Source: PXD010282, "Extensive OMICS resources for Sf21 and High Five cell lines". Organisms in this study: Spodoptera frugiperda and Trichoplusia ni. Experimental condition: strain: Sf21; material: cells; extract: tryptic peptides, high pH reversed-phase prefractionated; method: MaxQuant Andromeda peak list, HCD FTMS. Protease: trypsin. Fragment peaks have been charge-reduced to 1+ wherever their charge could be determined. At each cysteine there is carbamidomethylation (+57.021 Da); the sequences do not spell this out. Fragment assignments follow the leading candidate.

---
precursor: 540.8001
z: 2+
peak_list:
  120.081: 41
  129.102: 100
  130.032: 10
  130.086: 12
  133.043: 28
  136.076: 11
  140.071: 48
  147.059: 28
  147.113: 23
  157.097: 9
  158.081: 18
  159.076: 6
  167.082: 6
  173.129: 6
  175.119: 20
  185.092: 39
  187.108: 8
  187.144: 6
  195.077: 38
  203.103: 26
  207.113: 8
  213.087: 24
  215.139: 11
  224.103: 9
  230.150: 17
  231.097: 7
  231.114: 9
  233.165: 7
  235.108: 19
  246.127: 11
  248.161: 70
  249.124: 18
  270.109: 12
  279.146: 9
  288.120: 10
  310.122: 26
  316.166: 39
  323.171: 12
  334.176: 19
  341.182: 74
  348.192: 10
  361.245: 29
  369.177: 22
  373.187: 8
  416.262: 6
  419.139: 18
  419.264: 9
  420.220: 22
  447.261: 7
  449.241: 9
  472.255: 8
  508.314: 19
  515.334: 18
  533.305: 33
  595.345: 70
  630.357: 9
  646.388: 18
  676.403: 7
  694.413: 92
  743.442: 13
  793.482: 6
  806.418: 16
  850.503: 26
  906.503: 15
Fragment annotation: 147.113: y1 +K, 248.161: y2 +T, 361.245: y3 +I, 508.314: y4 +F, 595.345: y5 +S, 694.413: y6 +V, 793.482: y7 +V, 850.503: y8 +G, 231.097: b2 +ET, 288.120: b3 +G, 129.102: y1-H2O, 130.086: y1-NH3, 230.150: y2-H2O, 676.403: y6-H2O, 213.087: b2-H2O, 270.109: b3-H2O, 369.177: b4-H2O, 203.103: a2, 316.166: int VSF-H2O, 334.176: int VSF, 348.192: int SFI, 447.261: int VSFI, 449.241: int SFIT, 120.081: immonium F
Interpretation: ETGVVSFITK - 99%
Modifications: none
Mass error: -0.6 ppm
Share of listed intensity explained: 50%